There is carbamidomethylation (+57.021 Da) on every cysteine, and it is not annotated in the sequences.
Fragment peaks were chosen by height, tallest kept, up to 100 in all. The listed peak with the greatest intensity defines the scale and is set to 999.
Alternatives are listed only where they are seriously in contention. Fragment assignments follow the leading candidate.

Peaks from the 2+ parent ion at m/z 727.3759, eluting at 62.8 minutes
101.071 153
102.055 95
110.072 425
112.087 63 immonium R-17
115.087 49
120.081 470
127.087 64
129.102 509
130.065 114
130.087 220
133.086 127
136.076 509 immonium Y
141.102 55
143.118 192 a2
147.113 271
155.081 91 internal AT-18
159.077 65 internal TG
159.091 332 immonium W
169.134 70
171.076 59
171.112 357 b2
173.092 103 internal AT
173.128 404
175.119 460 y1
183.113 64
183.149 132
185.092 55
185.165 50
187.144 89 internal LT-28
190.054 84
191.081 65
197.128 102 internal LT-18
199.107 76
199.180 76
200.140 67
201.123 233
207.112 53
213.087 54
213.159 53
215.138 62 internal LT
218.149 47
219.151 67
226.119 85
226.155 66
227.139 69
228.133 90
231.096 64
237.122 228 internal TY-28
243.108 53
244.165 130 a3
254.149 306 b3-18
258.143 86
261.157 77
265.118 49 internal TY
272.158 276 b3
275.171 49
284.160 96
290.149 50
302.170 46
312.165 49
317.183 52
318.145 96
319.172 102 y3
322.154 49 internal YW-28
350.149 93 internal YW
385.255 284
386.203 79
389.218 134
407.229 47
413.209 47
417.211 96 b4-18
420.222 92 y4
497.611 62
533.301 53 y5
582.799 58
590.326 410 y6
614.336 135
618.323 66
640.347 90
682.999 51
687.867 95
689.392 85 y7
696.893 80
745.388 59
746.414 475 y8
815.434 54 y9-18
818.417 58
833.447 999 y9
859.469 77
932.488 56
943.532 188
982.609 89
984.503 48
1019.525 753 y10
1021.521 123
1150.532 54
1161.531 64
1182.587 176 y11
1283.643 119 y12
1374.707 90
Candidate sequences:
  VATYWSGVGLTGSR - 0.99
Molecular formula: C65H100N18O20
Precursor error: +0.8 ppm
Bonds covered: 11 of 13
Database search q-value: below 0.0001
Species: Homo sapiens
Observed mass: 1452.737 Da

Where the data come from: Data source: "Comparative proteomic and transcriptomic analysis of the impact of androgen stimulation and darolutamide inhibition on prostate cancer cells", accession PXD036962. The sample was taken from Homo sapiens. Recorded for this sample: strain: VCaP; material: prostate cancer cell line. Protein digestion was performed with trypsin. Fragment spectra were generated by HCD and measured on Q Exactive Plus.